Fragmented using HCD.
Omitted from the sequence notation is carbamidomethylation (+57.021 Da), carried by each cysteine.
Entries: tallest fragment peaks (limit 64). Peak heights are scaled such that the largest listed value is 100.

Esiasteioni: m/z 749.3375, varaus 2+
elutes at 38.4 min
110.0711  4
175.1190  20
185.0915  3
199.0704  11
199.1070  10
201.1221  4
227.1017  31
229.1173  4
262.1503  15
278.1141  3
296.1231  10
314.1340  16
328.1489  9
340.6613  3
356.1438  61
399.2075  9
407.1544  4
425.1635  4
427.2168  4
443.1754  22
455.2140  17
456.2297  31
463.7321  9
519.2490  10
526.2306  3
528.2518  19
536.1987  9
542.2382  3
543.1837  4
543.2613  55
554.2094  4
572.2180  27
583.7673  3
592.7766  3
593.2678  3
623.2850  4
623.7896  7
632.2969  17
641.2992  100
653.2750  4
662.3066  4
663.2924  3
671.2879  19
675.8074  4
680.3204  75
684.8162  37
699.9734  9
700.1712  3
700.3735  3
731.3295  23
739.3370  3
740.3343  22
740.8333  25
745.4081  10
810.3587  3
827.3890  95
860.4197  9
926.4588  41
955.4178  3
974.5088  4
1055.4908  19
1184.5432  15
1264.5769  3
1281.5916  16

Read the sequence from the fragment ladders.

The neutral mass is 1496.660 Da for the 2+ precursor at m/z 749.3375.

Here is the y series, read from the C-terminus and starting from water plus a proton (19.018):
y1 175.1190: +156.1012 = R
y2 262.1503: +87.0313 = S
y3 399.2075: +137.0572 = H
y4 456.2297: +57.0222 = G
y5 543.2613: +87.0316 = S
y6 680.3204: +137.0591 = H
y7 827.3890: +147.0686 = F
y8 926.4588: +99.0698 = V
y9 1055.4908: +129.0320 = E
y10 1184.5432: +129.0524 = E
y11 1281.5916: +97.0484 = P
Subtracting the last y ion from MH+: 216.08 = a gap that fits D + T, or E + S (order open)

The b ladder begins at 1.007 (a proton) and is read from the N-terminus:
b? 314.1340: +313.1267 = a stretch of undetermined residues
b? 443.1754: +129.0414 = E
b? 572.2180: +129.0426 = E
b? 671.2879: +99.0699 = V
b? 955.4178: +284.1299 = a gap that fits F + H (order open)

These steps get as far as {216.08}PEEVFHSGHSR, leaving the gaps open.

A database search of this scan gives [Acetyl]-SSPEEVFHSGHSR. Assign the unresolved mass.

[Acetyl]-SS accounts for the 216.08 gap (calc. 216.075).
Calculated mass 1496.664 Da; observed 1496.660 Da.

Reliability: secure, 99%
What each peak is: {"imm. H": 110.0711, "y1": 175.1190, "internal SP": 185.0915, "b2-H2O": 199.0704, "internal PE-CO": 199.1070, "internal EV-CO": 201.1221, "internal PE": 227.1017, "internal EV": 229.1173, "y2": 262.1503, "b3-H2O": 296.1231, "b3": 314.1340, "y6(2+)": 340.6613, "internal PEE": 356.1438, "y3": 399.2075, "b4-H2O": 425.1635, "b4": 443.1754, "y8-NH3(2+)": 455.2140, "y4": 456.2297, "y8(2+)": 463.7321, "y9-H2O(2+)": 519.2490, "y5-NH3": 526.2306, "y9(2+)": 528.2518, "y5": 543.2613, "b5-H2O": 554.2094, "b5": 572.2180, "y10-H2O(2+)": 583.7673, "y10(2+)": 592.7766, "y11-H2O(2+)": 632.2969, "y11(2+)": 641.2992, "b6-H2O": 653.2750, "y6-H2O": 662.3066, "y6-NH3": 663.2924, "b6": 671.2879, "y12-H2O(2+)": 675.8074, "y6": 680.3204, "y12(2+)": 684.8162, "internal PEEVFH": 739.3370, "parent-H2O(2+)": 740.3343, "parent-H2O(2+)+i": 740.8333, "y7-NH3": 810.3587, "y7": 827.3890, "y8": 926.4588, "b8": 955.4178, "y9": 1055.4908, "y10": 1184.5432, "y11-NH3": 1264.5769, "y11": 1281.5916}